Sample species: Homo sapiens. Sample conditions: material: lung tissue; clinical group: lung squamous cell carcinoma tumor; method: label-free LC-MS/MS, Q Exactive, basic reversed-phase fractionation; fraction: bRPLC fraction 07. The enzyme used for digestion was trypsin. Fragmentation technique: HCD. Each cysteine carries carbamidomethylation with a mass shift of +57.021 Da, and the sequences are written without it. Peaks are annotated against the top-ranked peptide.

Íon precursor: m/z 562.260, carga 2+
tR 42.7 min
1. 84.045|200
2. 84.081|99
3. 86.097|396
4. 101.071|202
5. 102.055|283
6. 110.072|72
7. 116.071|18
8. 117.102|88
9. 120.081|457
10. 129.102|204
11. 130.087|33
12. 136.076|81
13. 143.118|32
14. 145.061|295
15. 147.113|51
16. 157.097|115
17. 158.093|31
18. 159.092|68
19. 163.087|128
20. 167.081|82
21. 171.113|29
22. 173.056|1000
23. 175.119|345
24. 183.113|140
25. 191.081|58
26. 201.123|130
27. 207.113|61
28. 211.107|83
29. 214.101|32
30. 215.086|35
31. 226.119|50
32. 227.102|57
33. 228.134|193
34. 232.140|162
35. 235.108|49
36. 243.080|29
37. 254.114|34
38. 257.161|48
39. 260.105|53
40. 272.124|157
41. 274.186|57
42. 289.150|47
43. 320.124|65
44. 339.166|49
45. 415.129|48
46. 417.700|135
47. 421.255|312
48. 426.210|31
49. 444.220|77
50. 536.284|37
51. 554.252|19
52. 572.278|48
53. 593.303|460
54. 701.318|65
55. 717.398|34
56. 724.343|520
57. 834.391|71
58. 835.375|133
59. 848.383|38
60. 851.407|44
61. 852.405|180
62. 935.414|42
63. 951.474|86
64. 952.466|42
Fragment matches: 173.056 = b_1, 724.343 = y_6, 593.303 = y_5, 120.081 = imm(F), 175.119 = y_1, 421.255 = y_3, 145.061 = a_1, 102.055 = imm(E), 101.071 = imm(Q), 84.045 = imm(E-H2O), 228.134 = int(VQ), 852.405 = y_7, 272.124 = b_2, 417.700 = y_7-H2O(2+), 835.375 = y_7-NH3, 951.474 = y_8, 834.391 = y_7-H2O, 320.124 = int(GDF), 274.186 = y_2, 260.105 = int(QM), 257.161 = y_2-NH3, 536.284 = y_4, 254.114 = b_2-H2O, 158.093 = y_1-NH3
Likeliest peptide: [Carbamyl]-EVQMGDFVR, fairly high, 90%
PTMs: carbamylation on the N-terminus
Molecular formula: C47H74N14O16S
Intensity explained: 64%
From protein: Peptidyl-prolyl cis-trans isomerase FKBP10 (FKBP10, Q96AY3)